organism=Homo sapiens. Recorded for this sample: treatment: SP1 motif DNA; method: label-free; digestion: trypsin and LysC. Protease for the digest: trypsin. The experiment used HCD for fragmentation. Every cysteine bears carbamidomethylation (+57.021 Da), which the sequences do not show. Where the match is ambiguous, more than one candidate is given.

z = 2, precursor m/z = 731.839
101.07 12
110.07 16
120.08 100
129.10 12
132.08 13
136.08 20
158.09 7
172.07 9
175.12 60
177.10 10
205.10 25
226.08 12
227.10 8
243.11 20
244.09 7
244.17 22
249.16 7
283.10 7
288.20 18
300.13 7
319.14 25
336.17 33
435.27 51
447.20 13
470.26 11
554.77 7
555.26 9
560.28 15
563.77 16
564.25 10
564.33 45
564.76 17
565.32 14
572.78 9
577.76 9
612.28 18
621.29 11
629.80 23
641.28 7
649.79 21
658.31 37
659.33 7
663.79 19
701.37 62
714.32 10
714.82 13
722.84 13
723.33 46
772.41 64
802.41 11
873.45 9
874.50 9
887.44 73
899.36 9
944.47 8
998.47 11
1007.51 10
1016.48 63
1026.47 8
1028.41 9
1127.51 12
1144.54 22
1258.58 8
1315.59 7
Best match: FGNQEDAHEFLR (confident)
Explained intensity: 69%
Backbone bonds with an ion: 11 of 11
Taxon: Homo sapiens
Measured neutral mass: 1461.663 Da
Order not shown by the fragments: none
Ion assignments: 101.07 -> imm. Q, 110.07 -> imm. H, 120.08 -> imm. F, 158.09 -> y_1-NH3, 172.07 -> int(GN), 175.12 -> y_1, 177.10 -> a_2, 205.10 -> b_2, 243.11 -> int(NQ), 288.20 -> y_2, 300.13 -> int(GNQ), 319.14 -> b_3, 435.27 -> y_3, 447.20 -> b_4, 563.77 -> y_9-H2O++, 572.78 -> y_9++, 621.29 -> y_10-NH3++, 629.80 -> y_10++, 649.79 -> y_11-NH3++, 658.31 -> y_11++, 701.37 -> y_5, 722.84 -> parent-H2O++, 723.33 -> parent-NH3++, 772.41 -> y_6, 887.44 -> y_7, 899.36 -> b_8, 998.47 -> y_8-H2O, 1016.48 -> y_8, 1028.41 -> b_9, 1127.51 -> y_9-NH3, 1144.54 -> y_9, 1258.58 -> y_10, 1315.59 -> y_11